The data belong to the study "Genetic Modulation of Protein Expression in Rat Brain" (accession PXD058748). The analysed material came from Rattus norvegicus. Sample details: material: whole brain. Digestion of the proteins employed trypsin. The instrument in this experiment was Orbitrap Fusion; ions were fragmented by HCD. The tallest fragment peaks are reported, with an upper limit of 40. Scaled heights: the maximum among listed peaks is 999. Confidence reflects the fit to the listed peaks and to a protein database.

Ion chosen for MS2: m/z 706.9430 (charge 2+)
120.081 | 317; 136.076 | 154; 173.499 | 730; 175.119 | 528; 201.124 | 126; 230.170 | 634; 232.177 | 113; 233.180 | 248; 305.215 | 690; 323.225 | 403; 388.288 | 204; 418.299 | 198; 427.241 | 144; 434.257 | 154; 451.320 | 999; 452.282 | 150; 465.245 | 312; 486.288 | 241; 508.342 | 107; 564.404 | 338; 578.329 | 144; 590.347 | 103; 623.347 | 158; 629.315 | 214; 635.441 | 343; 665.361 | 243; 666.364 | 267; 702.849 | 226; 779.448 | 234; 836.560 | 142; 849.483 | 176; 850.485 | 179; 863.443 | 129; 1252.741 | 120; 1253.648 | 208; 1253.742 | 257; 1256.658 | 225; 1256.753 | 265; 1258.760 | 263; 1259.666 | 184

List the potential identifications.
[+304.2071]-C[+57.0215]ISIALK[+304.2071] (0.98)

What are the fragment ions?
whole tag (305.215) | y1+ (451.320) | b1+ (465.245) | y2+ (564.404) | b2+ (578.329) | y3+ (635.441) | b3+ (665.361) | b5+ (849.483) | b5+ M+1 (850.485)

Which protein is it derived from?
DnaJ (Hsp40) homolog, subfamily B, member 12 (Dnajb12, Q5FVC4), residues 11 to 17.

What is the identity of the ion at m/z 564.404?
m/z 564.404, ion y2+, the last 2 residues (LK), charge 1+.

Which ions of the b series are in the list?
b1, b2, b3 and b5.